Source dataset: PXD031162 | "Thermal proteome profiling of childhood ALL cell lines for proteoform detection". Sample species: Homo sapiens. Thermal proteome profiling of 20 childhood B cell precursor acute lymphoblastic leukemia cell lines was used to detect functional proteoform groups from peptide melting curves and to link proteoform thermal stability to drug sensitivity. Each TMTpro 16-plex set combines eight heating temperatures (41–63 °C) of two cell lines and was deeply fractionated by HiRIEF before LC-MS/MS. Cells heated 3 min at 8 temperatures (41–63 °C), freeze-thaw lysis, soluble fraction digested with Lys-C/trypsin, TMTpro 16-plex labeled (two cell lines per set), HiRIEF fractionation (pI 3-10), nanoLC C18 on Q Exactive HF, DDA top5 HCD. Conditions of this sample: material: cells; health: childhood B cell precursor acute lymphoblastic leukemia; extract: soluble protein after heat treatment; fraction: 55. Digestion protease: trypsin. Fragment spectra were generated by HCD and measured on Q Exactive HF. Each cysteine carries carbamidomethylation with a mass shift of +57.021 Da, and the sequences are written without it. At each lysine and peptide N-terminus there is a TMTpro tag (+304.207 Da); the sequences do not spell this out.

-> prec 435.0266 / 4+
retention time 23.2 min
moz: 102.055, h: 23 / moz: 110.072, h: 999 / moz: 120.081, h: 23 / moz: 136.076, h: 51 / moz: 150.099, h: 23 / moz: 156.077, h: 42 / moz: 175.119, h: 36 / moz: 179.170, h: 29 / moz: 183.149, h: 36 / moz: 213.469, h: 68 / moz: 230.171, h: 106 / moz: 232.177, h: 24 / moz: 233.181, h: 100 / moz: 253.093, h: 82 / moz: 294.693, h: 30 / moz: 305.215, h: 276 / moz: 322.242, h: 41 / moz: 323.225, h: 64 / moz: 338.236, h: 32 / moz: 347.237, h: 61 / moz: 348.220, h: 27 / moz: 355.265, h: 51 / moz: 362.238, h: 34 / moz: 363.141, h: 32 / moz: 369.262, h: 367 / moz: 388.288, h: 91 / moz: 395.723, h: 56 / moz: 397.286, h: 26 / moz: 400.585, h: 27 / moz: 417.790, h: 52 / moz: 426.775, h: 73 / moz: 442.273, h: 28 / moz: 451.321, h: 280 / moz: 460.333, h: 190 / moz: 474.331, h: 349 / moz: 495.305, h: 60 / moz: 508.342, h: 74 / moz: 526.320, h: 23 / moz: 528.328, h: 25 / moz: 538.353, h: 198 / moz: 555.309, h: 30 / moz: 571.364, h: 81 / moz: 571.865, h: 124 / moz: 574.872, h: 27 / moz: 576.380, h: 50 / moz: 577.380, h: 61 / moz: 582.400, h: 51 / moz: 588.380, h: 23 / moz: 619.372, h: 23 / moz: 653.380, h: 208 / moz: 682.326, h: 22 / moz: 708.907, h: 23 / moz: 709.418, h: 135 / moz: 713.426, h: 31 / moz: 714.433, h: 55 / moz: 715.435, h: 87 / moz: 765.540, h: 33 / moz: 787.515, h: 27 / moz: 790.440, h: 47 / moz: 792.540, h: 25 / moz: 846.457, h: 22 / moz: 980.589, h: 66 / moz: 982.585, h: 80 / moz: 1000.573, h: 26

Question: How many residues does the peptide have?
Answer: Length: 7 residues.

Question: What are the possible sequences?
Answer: KPIHN[Deamidated]SK
Est. probability: 0.99

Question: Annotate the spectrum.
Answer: 110.07 (H immonium); 253.09 (HN[Deamidated] internal); 305.22 (tag ion); 369.26 (b1++); 395.72 (y4++); 400.59 (b5+++); 417.79 (b2++); 451.32 (y1+); 474.33 (b3++); 538.35 (y2+); 653.38 (y3+); 790.44 (y4+); 1000.57 (y6+)